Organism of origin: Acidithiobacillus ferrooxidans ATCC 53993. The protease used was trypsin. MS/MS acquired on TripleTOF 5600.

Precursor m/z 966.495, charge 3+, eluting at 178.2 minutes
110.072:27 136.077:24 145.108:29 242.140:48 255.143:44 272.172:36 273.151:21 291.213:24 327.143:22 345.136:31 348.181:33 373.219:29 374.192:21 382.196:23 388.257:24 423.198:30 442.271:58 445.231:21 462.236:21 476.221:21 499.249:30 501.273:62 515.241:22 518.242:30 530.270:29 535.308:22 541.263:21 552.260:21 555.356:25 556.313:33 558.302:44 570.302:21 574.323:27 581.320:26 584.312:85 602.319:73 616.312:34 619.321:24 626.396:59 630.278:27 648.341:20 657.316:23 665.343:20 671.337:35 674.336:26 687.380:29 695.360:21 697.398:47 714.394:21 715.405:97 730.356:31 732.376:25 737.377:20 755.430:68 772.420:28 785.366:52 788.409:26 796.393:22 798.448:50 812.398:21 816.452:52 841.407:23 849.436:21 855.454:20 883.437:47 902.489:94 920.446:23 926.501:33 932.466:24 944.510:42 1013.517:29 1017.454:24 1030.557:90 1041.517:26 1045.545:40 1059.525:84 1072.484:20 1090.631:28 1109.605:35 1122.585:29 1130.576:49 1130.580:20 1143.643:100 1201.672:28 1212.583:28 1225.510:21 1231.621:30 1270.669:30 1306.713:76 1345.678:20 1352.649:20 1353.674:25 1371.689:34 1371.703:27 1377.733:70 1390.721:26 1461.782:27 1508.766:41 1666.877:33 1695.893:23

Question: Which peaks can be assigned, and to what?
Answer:
  136.077 immonium Y
  145.108 intact tag
  255.143 y2-17
  272.172 y2
  345.136 internal-DQT
  373.219 b2
  442.271 y4
  501.273 b3
  555.356 y5
  574.323 a4
  584.312 b4-18
  602.319 b4
  626.396 y6
  697.398 b5-18
  715.405 b5
  755.430 y7
  798.448 b6-18
  816.452 b6
  902.489 y8
  926.501 b7-18
  944.510 b7
  1013.517 y9-17
  1030.557 y9
  1041.517 y19(2+)
  1059.525 b8
  1130.580 b9
  1143.643 y10
  1231.621 b10
  1306.713 y11
  1371.689 b12-18
  1377.733 y12
  1508.766 y13
  1666.877 y15

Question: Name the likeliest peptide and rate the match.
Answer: {"[+144.1021]-IDQTLTQDATGTMAYLQFEALGLPR": 0.99}

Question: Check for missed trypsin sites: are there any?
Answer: Count: 0.

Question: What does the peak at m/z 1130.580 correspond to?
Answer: m/z 1130.580 = b9; the first 9 residues (IDQTLTQDA), charge 1+.